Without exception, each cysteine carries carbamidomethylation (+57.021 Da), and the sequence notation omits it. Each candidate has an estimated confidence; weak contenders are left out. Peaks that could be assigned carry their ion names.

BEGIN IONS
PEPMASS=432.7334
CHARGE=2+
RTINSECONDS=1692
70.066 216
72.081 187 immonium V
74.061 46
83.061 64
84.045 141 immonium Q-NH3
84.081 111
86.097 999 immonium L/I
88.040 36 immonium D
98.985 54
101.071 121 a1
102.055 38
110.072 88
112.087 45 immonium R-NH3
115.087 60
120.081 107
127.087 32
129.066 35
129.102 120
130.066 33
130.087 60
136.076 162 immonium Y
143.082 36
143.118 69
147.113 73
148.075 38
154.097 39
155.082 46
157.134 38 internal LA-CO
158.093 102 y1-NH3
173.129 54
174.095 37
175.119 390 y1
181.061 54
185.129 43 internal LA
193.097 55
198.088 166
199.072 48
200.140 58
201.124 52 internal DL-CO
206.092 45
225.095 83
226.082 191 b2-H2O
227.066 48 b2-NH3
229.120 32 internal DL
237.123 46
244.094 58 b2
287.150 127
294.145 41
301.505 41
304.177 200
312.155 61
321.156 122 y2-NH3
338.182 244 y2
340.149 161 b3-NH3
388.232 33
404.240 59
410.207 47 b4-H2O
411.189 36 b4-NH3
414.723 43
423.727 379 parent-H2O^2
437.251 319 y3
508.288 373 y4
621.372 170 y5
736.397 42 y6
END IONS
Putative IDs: {"QDLAVYR": "99%"}
Elemental formula: C38H61N11O12; Precursor mass error: +2.5 ppm; Explained intensity: 63%; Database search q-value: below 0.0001; Source protein: Trehalose-6-phosphate synthase (OGH68_16450, A0ABY6I7E3); Position in protein: 334-340; Species: Streptomyces peucetius; Order taken from the database: none

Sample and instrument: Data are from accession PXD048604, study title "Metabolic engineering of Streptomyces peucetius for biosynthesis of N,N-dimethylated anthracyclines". In terms of species, the sample is from Streptomyces peucetius subsp. caesius. Cleaved with trypsin. Acquisition details: instrument Q Exactive HF, fragmentation HCD.